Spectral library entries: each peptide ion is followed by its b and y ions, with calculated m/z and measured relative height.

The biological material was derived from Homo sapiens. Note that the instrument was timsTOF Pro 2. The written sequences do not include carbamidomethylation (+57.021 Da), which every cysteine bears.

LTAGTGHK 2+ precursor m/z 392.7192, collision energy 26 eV
284.172=463 y2,
341.193=221 y3,
442.241=263 y4,
499.262=811 y5,
570.299=1000 y6,
671.347=568 y7

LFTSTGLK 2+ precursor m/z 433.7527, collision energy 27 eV
260.197=100 y2,
261.160=162 b2,
317.218=184 y3,
362.207=100 b3,
418.266=117 y4,
505.298=356 y5,
606.346=1000 y6,
607.309=93 b6,
753.414=365 y7

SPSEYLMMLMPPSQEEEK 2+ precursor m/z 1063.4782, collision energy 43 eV
401.167=1000 b4,
534.241=860 y4,
564.230=660 b5,
677.314=980 b6,
808.355=560 b7,
943.437=900 y8,
1052.479=460 b9,
1074.477=220 y9,
1183.520=540 b10

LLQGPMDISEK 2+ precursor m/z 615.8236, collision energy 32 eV
227.175=464 b2,
355.234=607 b3,
363.187=929 y3,
412.255=482 b4,
476.271=536 y4,
591.298=661 y5,
640.349=679 b6,
819.392=214 y7,
876.413=929 y8,
1004.472=1000 y9

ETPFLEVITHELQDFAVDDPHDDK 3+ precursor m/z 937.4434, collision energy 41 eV
306.143=1000 y5++,
475.219=353 b4,
506.223=541 y9++,
514.226=624 y4,
611.278=659 y5,
648.827=541 b11++,
701.299=388 y12++,
726.305=235 y6,
769.398=247 b13++,
816.414=129 b7,
841.332=529 y7,
900.446=294 b15++,
929.498=565 b8,
935.965=129 b16++,
940.401=577 y8,
941.416=482 y16++,
985.499=271 b17++,
997.958=235 y17++,
1011.438=282 y9,
1047.492=694 y18++,
1112.014=553 y19++,
1168.556=400 y20++